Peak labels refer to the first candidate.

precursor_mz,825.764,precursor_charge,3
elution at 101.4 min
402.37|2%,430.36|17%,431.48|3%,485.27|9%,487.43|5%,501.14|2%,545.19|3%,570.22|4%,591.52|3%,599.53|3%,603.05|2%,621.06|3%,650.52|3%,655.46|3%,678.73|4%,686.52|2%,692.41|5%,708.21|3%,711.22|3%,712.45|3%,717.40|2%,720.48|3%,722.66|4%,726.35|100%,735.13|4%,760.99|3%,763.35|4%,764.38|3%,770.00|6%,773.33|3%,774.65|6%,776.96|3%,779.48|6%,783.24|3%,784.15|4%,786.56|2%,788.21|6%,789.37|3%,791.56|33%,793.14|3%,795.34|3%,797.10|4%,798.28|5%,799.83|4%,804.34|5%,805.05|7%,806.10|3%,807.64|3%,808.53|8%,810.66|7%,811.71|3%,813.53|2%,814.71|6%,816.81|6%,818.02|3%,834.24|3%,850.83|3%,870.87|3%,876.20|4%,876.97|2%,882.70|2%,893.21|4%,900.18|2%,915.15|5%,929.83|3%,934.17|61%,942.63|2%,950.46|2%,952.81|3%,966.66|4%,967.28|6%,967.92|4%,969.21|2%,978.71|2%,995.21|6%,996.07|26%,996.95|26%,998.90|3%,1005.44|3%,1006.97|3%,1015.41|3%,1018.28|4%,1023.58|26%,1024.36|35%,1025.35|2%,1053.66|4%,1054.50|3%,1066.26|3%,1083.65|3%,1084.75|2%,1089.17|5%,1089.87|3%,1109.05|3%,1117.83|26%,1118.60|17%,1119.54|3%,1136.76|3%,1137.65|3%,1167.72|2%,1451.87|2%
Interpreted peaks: no ion series assigned
Candidates: not identified

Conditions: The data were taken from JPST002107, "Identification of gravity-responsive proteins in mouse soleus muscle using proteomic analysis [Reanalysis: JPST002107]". The origin of the sample is Mus musculus. Protein cleavage by trypsin. The instrument in this experiment was LTQ Orbitrap Elite; ions were fragmented by CID. The fragment scans are low resolution (about ±0.5 m/z).